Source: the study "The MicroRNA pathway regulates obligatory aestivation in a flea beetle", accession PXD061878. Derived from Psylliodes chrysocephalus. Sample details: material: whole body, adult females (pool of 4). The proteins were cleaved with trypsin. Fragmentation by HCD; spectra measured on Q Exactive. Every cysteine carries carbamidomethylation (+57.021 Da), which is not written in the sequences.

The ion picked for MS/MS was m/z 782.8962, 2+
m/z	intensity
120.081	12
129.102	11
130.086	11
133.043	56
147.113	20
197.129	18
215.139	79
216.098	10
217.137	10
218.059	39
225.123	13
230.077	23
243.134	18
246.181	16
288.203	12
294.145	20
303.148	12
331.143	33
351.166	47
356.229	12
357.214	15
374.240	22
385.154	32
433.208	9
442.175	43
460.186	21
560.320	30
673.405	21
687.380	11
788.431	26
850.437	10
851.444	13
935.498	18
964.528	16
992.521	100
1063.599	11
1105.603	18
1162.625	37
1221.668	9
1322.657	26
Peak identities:
- 120.081: imm(F)
- 129.102: y1-H2O
- 130.086: y1-NH3
- 133.043: imm(C(cam))
- 147.113: y1
- 215.139: a2
- 218.059: CG internal
- 225.123: b2-H2O
- 243.134: b2
- 246.181: y2
- 331.143: ICG internal
- 356.229: y3-H2O
- 357.214: y3-NH3
- 374.240: y3
- 385.154: b3-H2O
- 433.208: LGFD internal
- 442.175: b4-H2O
- 460.186: b4
- 560.320: y4
- 673.405: y5
- 788.431: y6
- 935.498: y7
- 992.521: y8
- 1105.603: y9
- 1162.625: y10
- 1322.657: y11
Candidates:
1) EICGLGFDLWQVK (prob. 99%)
Molecular formula: C72H109N17O20S | Theoretical neutral mass: 1563.7756 Da | Explained intensity: 77% | Bonds covered: 11 of 12 | Protein: Calreticulin (PSYICH_LOCUS3617, A0A9P0CJQ3) | Location: 309-321 | Order taken from the database: E1-I2